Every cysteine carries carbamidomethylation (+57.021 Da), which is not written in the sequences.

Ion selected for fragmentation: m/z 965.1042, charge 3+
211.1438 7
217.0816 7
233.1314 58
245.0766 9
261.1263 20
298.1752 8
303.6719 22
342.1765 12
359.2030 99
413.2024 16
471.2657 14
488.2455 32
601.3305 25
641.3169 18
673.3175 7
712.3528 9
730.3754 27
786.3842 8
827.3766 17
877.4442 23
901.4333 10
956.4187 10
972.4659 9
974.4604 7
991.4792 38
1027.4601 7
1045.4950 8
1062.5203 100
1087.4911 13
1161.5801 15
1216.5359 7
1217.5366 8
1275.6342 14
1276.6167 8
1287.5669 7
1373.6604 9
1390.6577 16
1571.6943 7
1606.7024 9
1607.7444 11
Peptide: M[Oxidation]LPISDLDADEASEDNVANFELEPSR
Probability correct: 0.99
Monoisotopic mass: 2892.2971 Da
Intensity explained: 88%
Protein: ATP synthase gamma chain (atpG, P95788)
Organism: Streptococcus mutans
Peaks accounted for:
1062.5203 → y9+
359.2030 → y3+
233.1314 → a2+
991.4792 → y8+
488.2455 → y4+
730.3754 → y6+
601.3305 → y5+
877.4442 → y7+
261.1263 → b2+
641.3169 → internal PISDLD
413.2024 → internal PISD
1390.6577 → y12+
1161.5801 → y10+
1275.6342 → y11+
471.2657 → b4+
1087.4911 → b10+
342.1765 → y3-NH3+
901.4333 → b8+
1373.6604 → y25++
972.4659 → b9+
245.0766 → internal DE
712.3528 → y6-H2O+
1606.7024 → y14+
1045.4950 → y9-NH3+
1217.5366 → b11+ 13C
298.1752 → internal PIS
673.3175 → b6+
211.1438 → internal LP
217.0816 → internal SE
1216.5359 → b11+
1287.5669 → b12+
974.4604 → y8-NH3+

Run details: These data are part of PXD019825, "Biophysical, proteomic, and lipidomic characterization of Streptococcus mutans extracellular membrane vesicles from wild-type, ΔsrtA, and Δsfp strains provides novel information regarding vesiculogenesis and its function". Organism(s): Streptococcus mutans serotype C. Conditions of this sample: material: cytoplasmic membrane; medium: Terleckyj defined medium; genotype: wild type. The protease used was trypsin. MS used: Q Exactive HF.